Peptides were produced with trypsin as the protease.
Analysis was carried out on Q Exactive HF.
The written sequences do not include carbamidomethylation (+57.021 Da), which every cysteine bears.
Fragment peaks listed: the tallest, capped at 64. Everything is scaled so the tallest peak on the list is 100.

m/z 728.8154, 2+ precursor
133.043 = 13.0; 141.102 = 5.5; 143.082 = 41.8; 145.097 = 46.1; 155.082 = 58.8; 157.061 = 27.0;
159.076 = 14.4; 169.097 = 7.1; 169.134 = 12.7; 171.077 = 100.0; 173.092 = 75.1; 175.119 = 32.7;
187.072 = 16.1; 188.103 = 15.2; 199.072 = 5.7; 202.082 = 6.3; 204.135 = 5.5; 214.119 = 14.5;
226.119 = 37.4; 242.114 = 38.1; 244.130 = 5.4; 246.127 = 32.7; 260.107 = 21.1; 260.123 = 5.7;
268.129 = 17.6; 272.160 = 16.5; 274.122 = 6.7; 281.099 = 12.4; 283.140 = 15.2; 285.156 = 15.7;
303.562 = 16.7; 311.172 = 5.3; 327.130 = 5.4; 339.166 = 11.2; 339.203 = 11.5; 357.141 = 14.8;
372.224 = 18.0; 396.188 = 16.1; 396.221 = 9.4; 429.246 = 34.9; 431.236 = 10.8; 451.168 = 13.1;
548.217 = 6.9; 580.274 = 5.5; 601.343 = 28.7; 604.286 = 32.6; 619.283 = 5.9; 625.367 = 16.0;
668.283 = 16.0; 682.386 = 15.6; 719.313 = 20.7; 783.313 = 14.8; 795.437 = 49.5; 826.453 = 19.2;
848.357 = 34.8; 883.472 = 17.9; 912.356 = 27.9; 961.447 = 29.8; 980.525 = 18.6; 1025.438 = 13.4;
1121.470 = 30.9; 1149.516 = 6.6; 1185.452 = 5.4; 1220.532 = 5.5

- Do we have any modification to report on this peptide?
  Yes. Modification entry: deamidation on N7 and oxidation on M10.

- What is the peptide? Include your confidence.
  TAVCIEN[Deamidated]SCM[Oxidation]VR, secure, 99%

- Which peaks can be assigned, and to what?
  y1 at 175.119, y5 at 668.283, y6 at 783.313, y7 at 912.356, y8 at 1025.438, b2 at 173.092, b3 at 272.160, y5-CH4SO at 604.286, y6-CH4SO at 719.313, y7-CH4SO at 848.357, y8-CH4SO at 961.447, y9-CH4SO at 1121.470, y10-CH4SO at 1220.532, b2-H2O at 155.082, a2 at 145.097, imm. C(cam) at 133.043